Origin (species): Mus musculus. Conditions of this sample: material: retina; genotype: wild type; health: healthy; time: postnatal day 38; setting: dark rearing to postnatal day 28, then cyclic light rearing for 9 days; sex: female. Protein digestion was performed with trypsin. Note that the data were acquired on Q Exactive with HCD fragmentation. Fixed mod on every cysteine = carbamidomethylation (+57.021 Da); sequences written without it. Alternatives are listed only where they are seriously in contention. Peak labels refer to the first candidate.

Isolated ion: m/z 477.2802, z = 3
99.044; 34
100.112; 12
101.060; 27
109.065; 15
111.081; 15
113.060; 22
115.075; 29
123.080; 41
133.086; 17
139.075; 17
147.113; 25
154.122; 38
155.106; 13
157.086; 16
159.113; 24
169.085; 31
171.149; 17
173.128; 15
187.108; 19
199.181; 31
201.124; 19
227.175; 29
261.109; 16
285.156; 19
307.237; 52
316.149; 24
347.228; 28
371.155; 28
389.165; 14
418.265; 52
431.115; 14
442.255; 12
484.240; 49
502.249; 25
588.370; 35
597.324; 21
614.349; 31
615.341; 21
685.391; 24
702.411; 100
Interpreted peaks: 147.113 is y1 +K, 347.228 is y3 +SL, 418.265 is y4 +A, 588.370 is y6 +GI, 702.411 is y7 +N, 201.124 is b2 +IS, 502.249 is b5 +VSD, 685.391 is y7-NH3, 484.240 is b5-H2O, 597.324 is b6-H2O, 173.128 is a2, 285.156 is int(ING), 316.149 is int(SDL), 389.165 is int(SVSD)
What it could be:
#1 ISVSDLINGIASLK, probability 0.99
Modifications: none | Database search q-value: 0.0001 | Protein: Leukocyte surface antigen CD47 (Cd47, Q61735) | Position in protein: 86-99 | Organism: Mus musculus | Order not fixed by the main ion series: I1-S2, V3-D5, G9-I10, S12-L13